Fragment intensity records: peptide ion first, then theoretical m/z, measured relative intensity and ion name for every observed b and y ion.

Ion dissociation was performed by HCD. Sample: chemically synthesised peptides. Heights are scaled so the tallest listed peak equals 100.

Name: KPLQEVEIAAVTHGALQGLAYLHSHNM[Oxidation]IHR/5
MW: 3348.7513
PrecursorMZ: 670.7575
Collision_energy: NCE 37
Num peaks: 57
175.119 51 y1
226.155 19 b2
298.674 3 b5^2
312.178 19 y2
339.239 14 b3
412.203 6 y6^2
412.729 5 b7^2
425.262 14 y3
441.884 3 y10^3
455.719 15 y7^2
465.563 5 y11^3
467.298 13 b4
504.790 3 b9^2
524.249 47 y8^2
540.308 7 b10^2
572.297 14 y4
580.791 23 y9^2
596.340 70 b5
645.332 3 y17^3
662.322 31 y10^2
686.340 18 y5
691.018 11 y18^3
695.409 42 b6
697.841 40 y11^2
708.896 7 b13^2
724.701 5 y19^3
737.407 35 b14^2
754.383 4 y12^2
772.925 55 b15^2
781.403 5 y21^3
782.894 21 y13^2
805.082 4 y22^3
823.399 23 y6
824.451 100 b7
829.467 26 b16^2
843.127 3 b24^3
846.923 4 y14^2
893.497 8 b17^2
903.465 5 y15^2
910.431 35 y7
922.007 20 b18^2
937.535 23 b8
938.984 2 y16^2
967.494 16 y17^2
978.549 3 b19^2
1004.514 11 y27^3
1008.572 11 b9
1014.068 2 b20^2
1036.024 6 y18^2
1047.490 19 y8
1079.609 11 b10
1086.548 7 y19^2
1160.574 6 y9
1178.678 6 b11
1279.726 6 b12
1323.637 2 y10
1394.675 3 y11

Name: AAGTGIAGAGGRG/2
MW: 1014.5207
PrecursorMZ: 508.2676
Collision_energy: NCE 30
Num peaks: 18
143.081 16 b2
200.103 11 b3
289.162 3 y3
301.151 5 b4
346.183 13 y4
358.172 13 b5
408.720 2 y10^2
417.220 11 y5
437.230 3 y11^2
471.256 6 b6
472.749 3 y12^2
474.242 64 y6
542.293 2 b7
545.279 100 y7
658.363 18 y8
715.385 43 y9
816.432 8 y10
873.454 19 y11

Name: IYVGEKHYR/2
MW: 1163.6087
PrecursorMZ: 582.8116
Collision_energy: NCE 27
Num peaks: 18
175.119 8 y1
277.155 69 b2
338.182 9 y2
366.693 1 y5^2
376.223 6 b3
395.204 15 y6^2
433.245 2 b4
444.738 100 y7^2
475.241 25 y3
526.270 76 y8^2
562.287 4 b5
603.336 17 y4
690.382 3 b6
732.379 8 y5
789.400 77 y6
888.469 81 y7
990.504 5 b8
1051.532 11 y8

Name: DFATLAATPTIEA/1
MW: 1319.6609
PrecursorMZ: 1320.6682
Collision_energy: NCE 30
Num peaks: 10
263.103 12 b2
332.182 11 y3
334.140 17 b3
435.187 24 b4
530.282 100 y5
548.271 15 b5
619.309 39 b6
631.330 23 y6
690.346 19 b7
791.393 18 b8

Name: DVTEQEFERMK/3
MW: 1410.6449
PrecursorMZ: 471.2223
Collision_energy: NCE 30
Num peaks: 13
147.113 5 y1
215.103 18 b2
278.153 2 y2
316.150 2 b3
355.686 2 y5^2
434.254 8 y3
484.237 16 y7^2
548.758 15 y8^2
563.297 9 y4
599.282 100 y9^2
710.365 17 y5
839.408 18 y6
967.467 20 y7

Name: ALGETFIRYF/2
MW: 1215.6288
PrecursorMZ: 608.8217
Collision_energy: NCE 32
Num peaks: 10
185.128 20 b2
242.150 14 b3
329.150 4 y2
485.251 13 y3
598.335 17 y4
745.403 25 y5
846.451 47 y6
888.494 7 b8
975.493 10 y7
1032.515 100 y8

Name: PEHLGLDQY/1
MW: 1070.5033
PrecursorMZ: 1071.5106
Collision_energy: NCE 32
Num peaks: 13
227.103 4 b2
310.140 6 y2
364.162 100 b3
425.167 3 y3
477.246 35 b4
534.267 38 b5
595.272 3 y5
647.351 31 b6
708.356 8 y6
762.378 35 b7
845.415 38 y7
890.437 19 b8
974.458 5 y8

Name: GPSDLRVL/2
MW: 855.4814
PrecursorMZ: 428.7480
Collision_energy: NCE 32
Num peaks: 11
132.102 6 y1
155.081 28 b2
231.170 2 y2
242.114 5 b3
357.140 3 b4
387.271 12 y3
400.237 18 y7^2
500.355 90 y4
615.382 31 y5
626.326 4 b6
702.414 100 y6

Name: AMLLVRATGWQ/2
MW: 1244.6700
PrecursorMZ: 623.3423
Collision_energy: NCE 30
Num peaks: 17
147.076 100 y1
203.085 96 b2
316.169 70 b3
333.156 8 y2
390.177 4 y3
429.253 16 b4
528.321 6 b5
550.308 7 b10^2
684.423 11 b6
718.363 37 y6
755.460 8 b7
817.432 79 y7
856.507 27 b8
913.529 70 b9
930.516 68 y8
1043.600 67 y9
1099.608 96 b10

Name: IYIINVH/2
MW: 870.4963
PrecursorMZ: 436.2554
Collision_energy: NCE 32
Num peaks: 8
156.077 100 y1
255.145 34 y2
277.155 43 b2
369.188 38 y3
390.239 6 b3
482.272 41 y4
595.356 41 y5
758.420 19 y6

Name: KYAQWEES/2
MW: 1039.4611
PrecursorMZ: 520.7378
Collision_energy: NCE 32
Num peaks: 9
106.050 100 y1
235.092 11 y2
292.166 10 b2
339.174 6 b5^2
363.203 14 b3
491.261 26 b4
677.341 54 b5
806.383 60 b6
935.426 29 b7

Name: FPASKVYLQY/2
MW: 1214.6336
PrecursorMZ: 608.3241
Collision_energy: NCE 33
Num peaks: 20
182.081 100 y1
245.128 50 b2
310.140 35 y2
316.166 13 b3
397.216 7 b7^2
403.198 9 b4
423.224 6 y3
453.758 11 b8^2
517.787 8 b9^2
531.293 19 b5
534.790 55 y9^2
586.287 7 y4
630.361 18 b6
793.424 25 b7
813.451 9 y6
900.483 28 y7
906.508 33 b8
971.520 49 y8
1034.567 15 b9
1068.572 18 y9

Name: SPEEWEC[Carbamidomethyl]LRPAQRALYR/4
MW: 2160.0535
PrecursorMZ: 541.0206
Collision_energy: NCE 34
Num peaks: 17
175.119 7 y1
185.092 12 b2
314.135 4 b3
443.177 1 b4
451.266 2 y3
468.594 9 y11^3
487.780 8 y8^2
511.609 12 y12^3
522.303 3 y4
573.635 44 y13^3
616.649 59 y14^3
659.664 100 y15^3
662.988 2 b16^3
692.014 12 y16^3
702.388 2 y11^2
766.909 2 y12^2
859.949 1 y13^2